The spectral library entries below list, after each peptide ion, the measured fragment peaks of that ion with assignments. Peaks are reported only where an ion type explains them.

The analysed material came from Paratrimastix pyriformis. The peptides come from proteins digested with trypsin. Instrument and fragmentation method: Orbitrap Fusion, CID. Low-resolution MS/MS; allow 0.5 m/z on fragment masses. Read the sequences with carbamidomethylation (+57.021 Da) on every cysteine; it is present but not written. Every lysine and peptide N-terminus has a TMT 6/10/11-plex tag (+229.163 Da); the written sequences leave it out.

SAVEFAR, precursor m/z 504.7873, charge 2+
158.06	84 y1-NH3+
175.08	259 y1+
317.20	77 b1+
360.26	65 a2+
388.33	119 b2+
393.24	687 y3+
394.09	90 y3+ isotope
459.23	69 a3+
487.23	281 b3+
488.05	123 b3+ isotope
495.73	742 precursor-H2O++
616.33	1000 b4+
617.43	72 b4+ isotope
621.30	168 y5+
692.35	159 y6+
763.39	382 b5+
834.33	456 b6+
Chance of being right: 98%

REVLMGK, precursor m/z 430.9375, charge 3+
258.29	418 b2++
364.27	381 b4++
376.48	491 y1+
425.12	772 precursor-H2O+++
498.24	202 b2-NH3+
564.24	1000 y3+
565.14	174 y3+ isotope
597.39	675 b3-NH3+
598.33	144 b3-NH3+ isotope
Chance of being right: 95%

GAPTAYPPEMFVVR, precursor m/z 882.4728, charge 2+
287.22	197 b1+
330.36	223 a2+
358.16	402 b2+
359.19	105 b2+ isotope
455.10	72 b3+
528.25	55 a4+
556.30	158 b4+
599.19	98 a5+
609.27	54 b5-H2O+
627.31	424 b5+
628.35	182 b5+ isotope
651.37	348 y5+
652.46	127 y5+ isotope
762.37	291 a6+ or y6-H2O+
790.37	1000 b6+
791.34	540 b6+ isotope
860.29	45 y7-NH3+
974.51	780 y8+
1113.56	131 b9+
1137.66	216 y9+
1208.71	78 y10+
1406.77	360 y12+
1589.80	44 b13+
Chance of being right: 99%

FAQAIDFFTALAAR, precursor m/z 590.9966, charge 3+
246.18	307 y2+
317.18	690 y3+
324.34	114 b4++
430.23	569 y4+
431.16	138 y4+ isotope
448.94	70 y8++
497.37	159 y9-H2O++
501.29	393 y5+
506.70	101 y9++
511.95	980 b7++
562.68	81 y10++
576.21	151 b3+ or b8-H2O++
602.53	720 y6+
636.03	296 b9++
671.49	487 b10++
727.86	601 b11++
731.39	73 y7-H2O+
749.31	319 y7+
760.31	126 b5+
763.70	1000 b12++
798.82	141 b13++
875.57	392 b6+
878.48	90 y8-H2O+
1011.53	251 y9+
1012.66	91 y9+ isotope
1022.60	100 b7+
Chance of being right: 99%